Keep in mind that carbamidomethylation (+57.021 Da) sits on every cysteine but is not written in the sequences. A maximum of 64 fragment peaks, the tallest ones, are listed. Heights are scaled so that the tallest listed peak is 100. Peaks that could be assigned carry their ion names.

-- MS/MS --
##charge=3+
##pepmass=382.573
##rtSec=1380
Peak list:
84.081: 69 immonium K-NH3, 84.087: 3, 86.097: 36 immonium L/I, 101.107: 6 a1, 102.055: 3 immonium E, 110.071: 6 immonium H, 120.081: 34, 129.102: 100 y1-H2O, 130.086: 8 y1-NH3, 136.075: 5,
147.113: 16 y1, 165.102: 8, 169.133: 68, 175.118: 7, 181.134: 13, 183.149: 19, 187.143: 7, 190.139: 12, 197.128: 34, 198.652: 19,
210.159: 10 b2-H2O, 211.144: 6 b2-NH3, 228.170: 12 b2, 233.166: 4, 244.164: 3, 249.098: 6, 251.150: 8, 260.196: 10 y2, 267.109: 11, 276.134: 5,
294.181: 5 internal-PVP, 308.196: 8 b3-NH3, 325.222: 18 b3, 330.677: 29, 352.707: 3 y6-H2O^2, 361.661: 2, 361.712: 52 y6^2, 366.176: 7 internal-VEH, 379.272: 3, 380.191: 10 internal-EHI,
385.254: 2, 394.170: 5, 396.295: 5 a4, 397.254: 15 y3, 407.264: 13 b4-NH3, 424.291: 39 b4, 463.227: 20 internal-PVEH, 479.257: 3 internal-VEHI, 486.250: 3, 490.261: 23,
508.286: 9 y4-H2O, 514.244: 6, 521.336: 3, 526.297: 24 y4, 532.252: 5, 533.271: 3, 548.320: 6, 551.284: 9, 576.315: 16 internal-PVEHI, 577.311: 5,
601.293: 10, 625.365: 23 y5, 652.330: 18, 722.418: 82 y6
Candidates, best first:
  KVPVPVEHIK (99%)
Modified residues: none
Chemical formula: C54H92N14O13
Theoretical neutral mass: 1144.6968 Da
Bond coverage: 8 of 9
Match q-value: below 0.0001
Protein: Uncharacterized protein (100122712, A0A7M6W8H2)
Location: 54-63
Organism: Nasonia vitripennis
Measured neutral mass: 1144.697 Da
Residues the ladder does not order: K1-V2

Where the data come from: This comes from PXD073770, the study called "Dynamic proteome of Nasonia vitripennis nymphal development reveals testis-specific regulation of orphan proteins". The sample material stems from Nasonia vitripennis. Peptides were produced with trypsin as the protease. The mass spectrometer used for acquisition was Q Exactive HF.